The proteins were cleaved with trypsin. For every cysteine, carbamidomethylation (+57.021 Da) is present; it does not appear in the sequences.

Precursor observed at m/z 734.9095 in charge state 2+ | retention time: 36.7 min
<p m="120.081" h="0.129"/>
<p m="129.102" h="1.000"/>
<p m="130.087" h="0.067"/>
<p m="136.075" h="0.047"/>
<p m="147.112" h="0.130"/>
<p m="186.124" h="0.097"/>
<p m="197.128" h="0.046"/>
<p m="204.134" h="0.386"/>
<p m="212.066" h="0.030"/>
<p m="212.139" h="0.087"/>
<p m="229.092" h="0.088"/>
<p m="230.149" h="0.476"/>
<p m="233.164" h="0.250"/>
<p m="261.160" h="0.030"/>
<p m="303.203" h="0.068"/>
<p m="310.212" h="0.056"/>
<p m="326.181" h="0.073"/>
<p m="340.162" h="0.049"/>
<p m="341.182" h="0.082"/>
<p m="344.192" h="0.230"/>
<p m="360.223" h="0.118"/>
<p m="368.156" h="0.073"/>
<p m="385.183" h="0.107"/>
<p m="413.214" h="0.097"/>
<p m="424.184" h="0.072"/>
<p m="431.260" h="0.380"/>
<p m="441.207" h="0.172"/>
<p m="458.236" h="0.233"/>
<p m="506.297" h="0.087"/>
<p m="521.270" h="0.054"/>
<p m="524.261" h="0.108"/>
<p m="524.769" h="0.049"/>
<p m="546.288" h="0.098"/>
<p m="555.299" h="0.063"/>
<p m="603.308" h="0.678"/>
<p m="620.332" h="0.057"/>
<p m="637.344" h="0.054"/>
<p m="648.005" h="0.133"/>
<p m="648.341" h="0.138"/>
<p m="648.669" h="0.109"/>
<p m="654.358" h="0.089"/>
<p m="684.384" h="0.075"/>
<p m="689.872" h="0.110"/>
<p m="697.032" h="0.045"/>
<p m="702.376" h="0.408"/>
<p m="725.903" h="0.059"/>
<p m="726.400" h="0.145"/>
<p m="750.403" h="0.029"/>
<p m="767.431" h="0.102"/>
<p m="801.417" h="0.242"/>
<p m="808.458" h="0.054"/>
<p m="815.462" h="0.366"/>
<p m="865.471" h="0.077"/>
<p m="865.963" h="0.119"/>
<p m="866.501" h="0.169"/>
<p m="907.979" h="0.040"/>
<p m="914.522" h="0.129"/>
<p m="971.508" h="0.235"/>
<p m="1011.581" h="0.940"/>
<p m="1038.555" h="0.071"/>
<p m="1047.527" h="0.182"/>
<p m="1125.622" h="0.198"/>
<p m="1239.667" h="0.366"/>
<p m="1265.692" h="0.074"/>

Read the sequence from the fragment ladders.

Precursor: m/z 734.9095; charge: 2+; neutral mass: 1467.804 Da.

y fragments, read from the C-terminus, starting with one water and one proton (19.018):
y1 147.112: +128.094 = K
y2 204.134: +57.022 = G
y3 303.203: +99.069 = V
y4 360.223: +57.020 = G
y5 431.260: +71.037 = A
y6 546.288: +115.028 = D
y7 603.308: +57.020 = G
y8 702.376: +99.068 = V
y9 815.462: +113.086 = L/I
y10 914.522: +99.060 = V
y11 1011.581: +97.059 = P
y12 1125.622: +114.041 = N
y13 1239.667: +114.045 = N
Gap between the last y ion and the whole peptide (MH+): 229.14 = perhaps K + T (order unknown)

b series read N-terminus first; origin at a proton (1.007):
b2 230.149: +229.142 = perhaps K + T (order unknown)
b3 344.192: +114.043 = N
b4 458.236: +114.044 = N
b6 654.358: +196.122 = perhaps P + V (order unknown)
b7 767.431: +113.073 = L/I
b8 866.501: +99.070 = V
b10 1038.555: +172.054 = perhaps D + G (order unknown)
b 1265.692: +227.137 = perhaps A + R, or L/I + N, or Q + V (order unknown)
Remainder from the last b ion to MH+ minus water: 185.11 = perhaps G + K (order unknown)

These singly charged ions give only part of the sequence: (229.142 Da)NNPVLVGDAGVGK. L is written for L/I.

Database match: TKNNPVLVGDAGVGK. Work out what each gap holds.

TK weighs 229.143, for the gap of 229.142.
Whole peptide: calculated 1467.805 Da, measured 1467.804.

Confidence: 99%
Peak identities:
y1-H2O	129.102
y1-NH3	130.087
y1	147.112
y2-H2O	186.124
internal PV	197.128
y2	204.134
b2-H2O	212.139
internal NN	229.092
b2	230.149
y3	303.203
internal PVL	310.212
b3-H2O	326.181
b3	344.192
y4	360.223
y5	431.260
b4-NH3	441.207
b4	458.236
y11^2	506.297
y6	546.288
y7	603.308
y13^2	620.332
b6	654.358
y14^2	684.384
y8	702.376
prec-H2O^2	725.903
prec-NH3^2	726.400
b7	767.431
y9	815.462
b8	866.501
y10	914.522
y11	1011.581
b10	1038.555
y12	1125.622
y13	1239.667
b13	1265.692